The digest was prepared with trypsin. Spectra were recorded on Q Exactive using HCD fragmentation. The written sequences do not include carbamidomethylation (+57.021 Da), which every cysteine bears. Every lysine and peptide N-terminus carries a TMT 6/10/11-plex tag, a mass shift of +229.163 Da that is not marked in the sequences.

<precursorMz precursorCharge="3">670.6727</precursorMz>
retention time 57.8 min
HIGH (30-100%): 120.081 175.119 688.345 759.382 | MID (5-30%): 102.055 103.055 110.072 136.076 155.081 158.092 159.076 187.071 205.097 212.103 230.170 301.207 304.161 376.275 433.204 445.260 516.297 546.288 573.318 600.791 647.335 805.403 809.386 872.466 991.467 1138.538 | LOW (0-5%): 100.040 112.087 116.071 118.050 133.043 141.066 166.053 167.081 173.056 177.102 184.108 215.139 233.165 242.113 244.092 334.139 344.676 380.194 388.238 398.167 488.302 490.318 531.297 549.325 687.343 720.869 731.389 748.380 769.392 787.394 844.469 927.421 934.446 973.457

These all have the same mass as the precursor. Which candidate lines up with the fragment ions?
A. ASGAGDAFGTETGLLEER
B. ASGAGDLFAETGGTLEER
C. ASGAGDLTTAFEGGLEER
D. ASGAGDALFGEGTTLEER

The answer is D, ASGAGDALFGEGTTLEER. b and y ion matches: 11 for A, 12 for B, 10 for C and 18 for D.

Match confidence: 0.99
Labelled peaks:
120.081,Imm-F
688.345,b6
759.382,b7
175.119,y1
872.466,b8
805.403,y7
304.161,y2
991.467,y9
230.170,cleaved tag
516.297,b4
205.097,int. FG
573.318,b5
102.055,Imm-E
158.092,y1-NH3
187.071,int. DA
1138.538,y10
445.260,b3
647.335,y5
433.204,y3
546.288,y4
301.207,b1
159.076,int. GT
173.056,int. GD
748.380,y6
934.446,y8
388.238,b2
244.092,int. AGD
844.469,a8
141.066,int. GT-H2O
112.087,Imm-R-NH3
177.102,int. FG-CO
215.139,int. TL
787.394,y7-H2O
731.389,a7
488.302,a4
334.139,int. FGE
973.457,y9-H2O